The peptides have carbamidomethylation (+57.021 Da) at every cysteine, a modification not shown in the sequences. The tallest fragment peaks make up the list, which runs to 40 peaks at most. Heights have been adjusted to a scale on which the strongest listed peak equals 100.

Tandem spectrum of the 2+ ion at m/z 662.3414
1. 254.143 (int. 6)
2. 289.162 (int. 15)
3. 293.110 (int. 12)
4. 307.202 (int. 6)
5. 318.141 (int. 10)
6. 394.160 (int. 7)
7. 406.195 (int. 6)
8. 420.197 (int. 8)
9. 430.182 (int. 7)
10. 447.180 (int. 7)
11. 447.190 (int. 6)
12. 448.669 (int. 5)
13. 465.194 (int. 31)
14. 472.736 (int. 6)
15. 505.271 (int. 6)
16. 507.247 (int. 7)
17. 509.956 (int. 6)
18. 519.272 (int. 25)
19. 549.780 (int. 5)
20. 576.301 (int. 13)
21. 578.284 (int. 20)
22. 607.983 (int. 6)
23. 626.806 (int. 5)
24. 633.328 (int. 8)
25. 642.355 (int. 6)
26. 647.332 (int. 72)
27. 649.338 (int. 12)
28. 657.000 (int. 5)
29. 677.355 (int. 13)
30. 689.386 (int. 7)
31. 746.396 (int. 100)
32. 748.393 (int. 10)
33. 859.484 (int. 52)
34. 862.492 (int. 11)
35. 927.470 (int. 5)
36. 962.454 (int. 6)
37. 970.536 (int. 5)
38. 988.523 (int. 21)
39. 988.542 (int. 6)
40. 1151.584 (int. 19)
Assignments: 289.162 = y(3), 420.197 = y(4), 519.272 = y(5), 647.332 = y(6), 746.396 = y(7), 859.484 = y(8), 988.523 = y(9), 1151.584 = y(10), 576.301 = y(10)(2+), 465.194 = b(4), 578.284 = b(5), 677.355 = b(6), 318.141 = b(3)-18, 447.190 = b(4)-18, 394.160 = TYE internal, 406.195 = YEI internal, 507.247 = TYEI internal
Rank 1: ATYEIVQVMGGR
Posterior probability: 0.99
PTMs: none; Error: +2.2 ppm; Bond coverage: 8 of 11; From protein: Crotonobetainyl-CoA reductase (NEF87_003131, A0ABY6HW85); Residues: 374-385; Precursor neutral mass: 1322.668 Da

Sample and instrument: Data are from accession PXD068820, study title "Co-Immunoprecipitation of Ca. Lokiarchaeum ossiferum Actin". Material from Candidatus Lokiarchaeum ossiferum was analysed. Sample details: material: formaldehyde-crosslinked cell lysate; treatment: anti-Lokiactin antibody pull-down; extract: immunoprecipitation, on-bead digest. The proteins had been digested by trypsin. MS/MS acquired on timsTOF HT.